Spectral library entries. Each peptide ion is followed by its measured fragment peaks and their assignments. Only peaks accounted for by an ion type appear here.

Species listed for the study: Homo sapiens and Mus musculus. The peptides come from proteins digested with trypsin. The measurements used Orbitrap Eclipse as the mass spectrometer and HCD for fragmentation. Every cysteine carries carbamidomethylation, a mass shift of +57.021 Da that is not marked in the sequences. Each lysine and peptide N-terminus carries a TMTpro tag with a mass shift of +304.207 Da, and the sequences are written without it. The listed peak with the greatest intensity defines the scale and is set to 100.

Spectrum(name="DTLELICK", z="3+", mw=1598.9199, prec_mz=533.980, mz=np.array([215.139, 243.134, 305.215, 306.179, 420.242, 451.320, 493.295, 503.279, 521.290, 606.379, 611.351, 616.363, 634.374, 724.435, 735.421, 763.416, 848.505, 876.500]), intensity=np.array([3, 3, 16, 7, 15, 57, 3, 4, 31, 8, 60, 3, 34, 8, 14, 100, 5, 24]), assignment=["internal TL", "internal LE", "tag ion", "y(2) 2+", "b(1)", "y(1)", "a(2)", "b(2)-H2O", "b(2)", "a(3)", "y(2)", "b(3)-H2O", "b(3)", "y(3)", "a(4)", "b(4)", "a(5)", "b(5)"])
Certainty: 99%

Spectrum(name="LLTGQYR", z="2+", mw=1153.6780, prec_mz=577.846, mz=np.array([136.075, 158.092, 175.119, 287.135, 305.214, 321.155, 338.182, 390.303, 400.218, 418.298, 523.262, 531.382, 607.284, 624.310, 632.430, 689.451, 720.369, 737.393, 817.510]), intensity=np.array([58, 37, 100, 23, 62, 48, 17, 34, 14, 82, 21, 58, 16, 25, 26, 23, 14, 33, 33]), assignment=["immonium Y", "y(1)-NH3", "y(1)", "internal TGQ", "tag ion", "y(2)-NH3", "y(2)", "a(1)", "internal LTGQ", "b(1)", "y(4)", "b(2)", "y(5)-NH3", "y(5)", "b(3)", "b(4)", "y(6)-NH3", "y(6)", "b(5)"])
Certainty: 99%